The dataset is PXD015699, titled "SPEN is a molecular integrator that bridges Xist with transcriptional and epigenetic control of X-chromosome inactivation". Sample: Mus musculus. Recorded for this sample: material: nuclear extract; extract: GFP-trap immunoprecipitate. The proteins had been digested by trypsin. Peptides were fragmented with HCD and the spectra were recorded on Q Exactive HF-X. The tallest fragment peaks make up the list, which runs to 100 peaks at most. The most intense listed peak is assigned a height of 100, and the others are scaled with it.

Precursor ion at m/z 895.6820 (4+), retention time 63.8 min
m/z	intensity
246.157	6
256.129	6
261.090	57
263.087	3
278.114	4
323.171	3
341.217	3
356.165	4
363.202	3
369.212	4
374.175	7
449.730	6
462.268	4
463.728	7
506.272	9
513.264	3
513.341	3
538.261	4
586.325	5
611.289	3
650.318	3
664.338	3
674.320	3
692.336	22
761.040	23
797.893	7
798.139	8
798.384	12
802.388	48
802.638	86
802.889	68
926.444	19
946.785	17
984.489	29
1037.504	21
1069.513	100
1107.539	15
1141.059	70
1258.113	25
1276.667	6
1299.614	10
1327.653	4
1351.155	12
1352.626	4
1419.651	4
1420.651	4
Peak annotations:
1069.513 → y30^3+
802.638 → y30^4+ 13C
1141.059 → y21^2+
802.889 → y30^4+ 13C2
261.090 → b2
802.388 → y30^4+
984.489 → y18^2+
1258.113 → y23^2+
761.040 → y21^3+
946.785 → y26^3+
1351.155 → y25^2+
1299.614 → b12
506.272 → internal PGTLH
374.175 → b3
256.129 → internal PGT
246.157 → y2
356.165 → b3-H2O
538.261 → b15^3+
369.212 → internal LPGT
611.289 → b6-H2O
341.217 → internal LNL
650.318 → b12^2+
Proposed peptide: EMLPGTLHGEPHPSEGPWGTPREDMAPLNLSAR
Certainty: highly likely, 90%
Calculated mass: 3578.7035 Da; Backbone bonds with an ion: 8 of 32; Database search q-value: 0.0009; Observed mass: 3578.699 Da; Residues whose order the peaks leave open: E1-M2, P4-L7, G9-E10, P11-H12, P13-E15, G16-S31, A32-R33